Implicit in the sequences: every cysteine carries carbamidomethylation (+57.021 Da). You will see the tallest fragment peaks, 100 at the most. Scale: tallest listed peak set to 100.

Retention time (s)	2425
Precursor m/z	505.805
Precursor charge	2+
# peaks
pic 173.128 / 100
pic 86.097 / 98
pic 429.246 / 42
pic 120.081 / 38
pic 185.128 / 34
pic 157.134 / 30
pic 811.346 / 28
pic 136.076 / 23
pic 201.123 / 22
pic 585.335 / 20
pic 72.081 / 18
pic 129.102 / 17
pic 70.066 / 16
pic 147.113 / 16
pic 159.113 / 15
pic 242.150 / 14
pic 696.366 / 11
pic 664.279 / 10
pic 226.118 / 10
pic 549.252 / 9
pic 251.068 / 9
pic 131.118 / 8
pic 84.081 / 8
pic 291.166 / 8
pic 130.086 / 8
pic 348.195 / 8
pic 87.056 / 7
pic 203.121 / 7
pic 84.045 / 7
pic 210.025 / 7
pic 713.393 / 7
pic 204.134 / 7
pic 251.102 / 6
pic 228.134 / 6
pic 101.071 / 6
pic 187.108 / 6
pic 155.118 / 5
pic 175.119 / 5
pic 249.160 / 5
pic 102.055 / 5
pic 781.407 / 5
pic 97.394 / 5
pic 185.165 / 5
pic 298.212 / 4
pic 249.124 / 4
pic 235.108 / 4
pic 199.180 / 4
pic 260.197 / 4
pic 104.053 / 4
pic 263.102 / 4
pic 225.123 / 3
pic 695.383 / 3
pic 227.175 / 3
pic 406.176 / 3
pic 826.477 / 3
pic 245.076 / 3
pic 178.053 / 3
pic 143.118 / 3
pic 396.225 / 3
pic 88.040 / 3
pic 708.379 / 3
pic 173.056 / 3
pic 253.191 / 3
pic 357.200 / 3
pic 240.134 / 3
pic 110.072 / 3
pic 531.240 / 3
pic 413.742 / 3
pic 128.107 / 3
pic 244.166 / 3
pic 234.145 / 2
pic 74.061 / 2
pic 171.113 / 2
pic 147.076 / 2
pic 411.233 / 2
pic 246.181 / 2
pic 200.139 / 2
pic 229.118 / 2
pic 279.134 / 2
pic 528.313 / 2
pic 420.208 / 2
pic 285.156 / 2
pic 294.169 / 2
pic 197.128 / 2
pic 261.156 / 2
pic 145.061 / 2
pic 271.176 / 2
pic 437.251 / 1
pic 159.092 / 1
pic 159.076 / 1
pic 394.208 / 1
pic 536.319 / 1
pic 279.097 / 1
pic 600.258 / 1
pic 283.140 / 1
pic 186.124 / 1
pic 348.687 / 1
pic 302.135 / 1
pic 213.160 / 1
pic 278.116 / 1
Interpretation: ALLQGVPQGK (secure, 99%)
PTMs: none | Bond coverage: 7 of 9 | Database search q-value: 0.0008 | Observed mass: 1009.595 Da | Order not fixed by the main ion series: A1-L2, P7-Q8
Fragment assignments: y1 = 147.113 | y2 = 204.134 | y4 = 429.246 | y5 = 528.313 | y6 = 585.335 | y7 = 713.393 | y7 2+ = 357.200 | y8 = 826.477 | y8 2+ = 413.742 | b2 = 185.128 | b3 = 298.212 | y1-H2O = 129.102 | y1-NH3 = 130.086 | y2-H2O = 186.124 | y2-NH3 = 187.108 | y4-H2O = 411.233 | y7-NH3 = 696.366 | y7-NH3 2+ = 348.687 | a2 = 157.134 | internal PQG = 283.140 | internal QGV = 285.156 | imm P = 70.066 | imm V = 72.081 | imm Q-NH3 = 84.045 | imm K-NH3 = 84.081 | imm L/I = 86.097 | imm Q = 101.071
Probably mixed in: SLFDEEGSK/2 at m/z 506.24, with b2 = 201.123 | y2 = 234.145 | y3 = 291.166 | y4 = 420.208 | y5 = 549.252 | y6 = 664.279 | y7 = 811.346

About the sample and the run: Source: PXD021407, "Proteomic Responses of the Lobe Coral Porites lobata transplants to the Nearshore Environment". Species sampled: Porites lobata. Sample conditions: material: coral fragment; extract: host S9 post-mitochondrial protein fraction, tryptic digest. Protease used: trypsin. Run on Q Exactive, fragmented with HCD.